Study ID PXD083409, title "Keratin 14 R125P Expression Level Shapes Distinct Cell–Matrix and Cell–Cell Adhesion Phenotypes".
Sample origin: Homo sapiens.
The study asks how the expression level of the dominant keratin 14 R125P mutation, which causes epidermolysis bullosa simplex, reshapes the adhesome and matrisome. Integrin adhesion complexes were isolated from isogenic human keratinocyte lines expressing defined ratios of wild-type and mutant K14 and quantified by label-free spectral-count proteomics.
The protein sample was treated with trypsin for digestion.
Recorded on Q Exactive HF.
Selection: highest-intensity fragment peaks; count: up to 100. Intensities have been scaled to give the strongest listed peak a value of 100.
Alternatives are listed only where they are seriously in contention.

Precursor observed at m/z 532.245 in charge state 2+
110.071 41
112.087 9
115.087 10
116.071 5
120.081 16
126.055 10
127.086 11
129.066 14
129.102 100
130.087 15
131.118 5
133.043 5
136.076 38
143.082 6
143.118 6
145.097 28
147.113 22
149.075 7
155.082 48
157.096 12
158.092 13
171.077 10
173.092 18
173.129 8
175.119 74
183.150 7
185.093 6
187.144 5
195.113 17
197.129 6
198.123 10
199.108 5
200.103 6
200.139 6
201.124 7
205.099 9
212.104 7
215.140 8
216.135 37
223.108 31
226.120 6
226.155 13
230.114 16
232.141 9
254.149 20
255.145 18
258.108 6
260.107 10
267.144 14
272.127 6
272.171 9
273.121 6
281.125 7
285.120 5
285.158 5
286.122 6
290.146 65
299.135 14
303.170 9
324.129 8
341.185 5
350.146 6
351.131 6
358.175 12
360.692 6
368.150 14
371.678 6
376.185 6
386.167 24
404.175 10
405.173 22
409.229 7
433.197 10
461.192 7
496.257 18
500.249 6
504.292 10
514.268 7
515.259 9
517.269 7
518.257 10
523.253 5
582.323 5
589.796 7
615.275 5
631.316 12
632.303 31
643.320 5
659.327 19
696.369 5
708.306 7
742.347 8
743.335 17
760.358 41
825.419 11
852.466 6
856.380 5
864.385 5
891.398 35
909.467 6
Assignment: ATMQNLN(+0.98)DR
Est. probability: 99%
Chemical formula: C41H70N14O17S
Share of listed intensity explained: 32%
Bonds covered: 7 of 8
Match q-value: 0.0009
Observed mass: 1062.475 Da
Fragment matches: 112.09 Imm-R-NH3, 145.10 a2, 155.08 b2-H2O, 158.09 y1-NH3, 173.09 b2, 175.12 y1, 273.12 y2-NH3, 286.12 b3-H2O, 290.15 y2, 371.68 y6-H2O²⁺, 405.17 y3, 500.25 y4-H2O, 518.26 y4, 615.28 y5-NH3, 632.30 y5, 742.35 y6-H2O, 743.34 y6-NH3, 760.36 y6, 891.40 y7